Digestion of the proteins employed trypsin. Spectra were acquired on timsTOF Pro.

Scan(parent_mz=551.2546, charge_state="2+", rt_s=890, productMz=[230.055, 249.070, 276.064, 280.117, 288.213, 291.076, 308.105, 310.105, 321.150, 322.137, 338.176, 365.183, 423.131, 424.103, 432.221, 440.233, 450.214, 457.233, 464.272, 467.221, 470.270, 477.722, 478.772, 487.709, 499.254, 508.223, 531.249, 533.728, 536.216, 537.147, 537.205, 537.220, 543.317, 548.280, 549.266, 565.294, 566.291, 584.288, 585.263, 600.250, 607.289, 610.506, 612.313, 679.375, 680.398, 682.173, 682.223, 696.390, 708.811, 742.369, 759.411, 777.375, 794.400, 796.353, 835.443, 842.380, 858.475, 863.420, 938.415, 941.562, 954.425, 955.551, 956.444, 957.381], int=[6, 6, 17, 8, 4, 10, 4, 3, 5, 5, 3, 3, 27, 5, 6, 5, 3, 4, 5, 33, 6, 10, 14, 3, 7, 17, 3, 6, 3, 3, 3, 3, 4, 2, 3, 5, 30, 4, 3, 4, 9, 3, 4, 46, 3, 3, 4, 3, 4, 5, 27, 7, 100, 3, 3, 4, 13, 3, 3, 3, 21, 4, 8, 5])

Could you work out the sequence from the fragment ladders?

The 2+ precursor at m/z 551.2546 corresponds to a neutral mass of 1100.495 Da.

From the C-terminus, the y series, with water plus one proton (19.018) as its origin:
y(n) 467.221: +448.203 = an unassigned stretch
y(n) 566.291: +99.070 = V
y(n) 679.375: +113.084 = L/I
y(n) 794.400: +115.025 = D
y(n) 954.425: +160.025 = C(+57.02)
From the last y ion to the intact peptide (MH+): 147.08 = F

b ladder, starting at 1.007 for a proton, read from the N-terminus:
b2 308.105: +307.098 = a mass that would fit C(+57.02) + F
b3 423.131: +115.026 = D
b4 536.216: +113.085 = L/I

Reading, N- to C-terminus: FC(cam)DLV(448.203 Da) (unresolved stretches are given as masses). L = Leu or Ile.

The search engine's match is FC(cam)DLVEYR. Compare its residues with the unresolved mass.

- EYR: calculated 448.207, observed 448.203
The peptide's calculated mass is 1100.496 Da.

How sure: 0.99
Matched peaks:
internal-C(cam)D	276.064
b2	308.105
b3	423.131
y3	467.221
y7^2	477.722
a4	508.223
b4	536.216
y4-H2O	548.280
y4-NH3	549.266
y4	566.291
y5	679.375
y6-NH3	777.375
y6	794.400
y7	954.425